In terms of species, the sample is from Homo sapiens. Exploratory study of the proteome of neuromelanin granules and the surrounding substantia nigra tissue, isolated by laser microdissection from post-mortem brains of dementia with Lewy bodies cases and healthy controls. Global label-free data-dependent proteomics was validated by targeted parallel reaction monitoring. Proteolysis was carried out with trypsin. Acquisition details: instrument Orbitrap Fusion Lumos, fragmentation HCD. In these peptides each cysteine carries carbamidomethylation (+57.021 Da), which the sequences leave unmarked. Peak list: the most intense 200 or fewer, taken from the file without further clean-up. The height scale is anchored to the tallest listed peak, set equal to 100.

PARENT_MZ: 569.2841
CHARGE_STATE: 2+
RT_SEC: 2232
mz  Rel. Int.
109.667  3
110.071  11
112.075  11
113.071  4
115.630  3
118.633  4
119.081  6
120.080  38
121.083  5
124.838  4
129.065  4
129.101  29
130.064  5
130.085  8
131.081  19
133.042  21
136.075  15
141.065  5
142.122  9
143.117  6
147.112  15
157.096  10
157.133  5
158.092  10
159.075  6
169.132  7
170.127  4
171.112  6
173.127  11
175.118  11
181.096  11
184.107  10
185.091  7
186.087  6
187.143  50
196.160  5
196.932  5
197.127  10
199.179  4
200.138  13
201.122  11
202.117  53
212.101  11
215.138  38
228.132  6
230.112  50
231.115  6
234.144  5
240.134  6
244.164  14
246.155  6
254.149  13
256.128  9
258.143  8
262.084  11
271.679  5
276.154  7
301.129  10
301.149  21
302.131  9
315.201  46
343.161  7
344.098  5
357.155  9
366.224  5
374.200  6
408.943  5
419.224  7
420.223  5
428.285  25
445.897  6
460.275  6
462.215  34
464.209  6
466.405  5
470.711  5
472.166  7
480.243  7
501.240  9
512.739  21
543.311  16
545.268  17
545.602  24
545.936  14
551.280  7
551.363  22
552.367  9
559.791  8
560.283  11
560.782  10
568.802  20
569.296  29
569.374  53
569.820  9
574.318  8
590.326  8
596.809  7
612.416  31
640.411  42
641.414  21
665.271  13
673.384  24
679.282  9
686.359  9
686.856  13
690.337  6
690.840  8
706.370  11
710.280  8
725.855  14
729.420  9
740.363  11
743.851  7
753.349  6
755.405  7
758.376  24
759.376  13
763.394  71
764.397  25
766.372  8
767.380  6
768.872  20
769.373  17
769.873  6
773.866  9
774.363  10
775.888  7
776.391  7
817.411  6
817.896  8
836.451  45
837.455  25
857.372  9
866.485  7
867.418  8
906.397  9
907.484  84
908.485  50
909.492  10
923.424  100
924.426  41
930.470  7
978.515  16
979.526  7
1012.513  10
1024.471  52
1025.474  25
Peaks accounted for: 147.112 y1 +K, 315.201 y3 +PA, 428.285 y4 +L, 543.311 y5 +D, 706.370 y6 +Y, 763.394 y7 +G, 923.424 y8 +C, 462.215 y8^2, 1024.471 y9 +T, 512.739 y9^2, 215.138 b2 +IT, 710.280 b6, 129.101 y1-18, 130.085 y1-17, 200.138 y2-18, 201.122 y2-17, 906.397 y8-17, 197.127 b2-18, 357.155 b3-18, 187.143 a2, 133.042 imm(C(cam)), 136.075 imm(Y), 764.397 y7+i, 924.426 y8+i, 1025.474 y9+i
Sequence: ITCGYDLPAK
Posterior probability: 99%
Next best: none
Modified residues: only the fixed ones | Theoretical neutral mass: 1136.5536 Da | Mass error: +0.0 ppm | Matched intensity: 32% | Bonds covered: 8 of 9 | From protein: ADP-ribose glycohydrolase MACROD2 (MACROD2, A1Z1Q3) | Organism: Homo sapiens | Observed mass: 1136.554 Da | Residues whose order the peaks leave open: P8-A9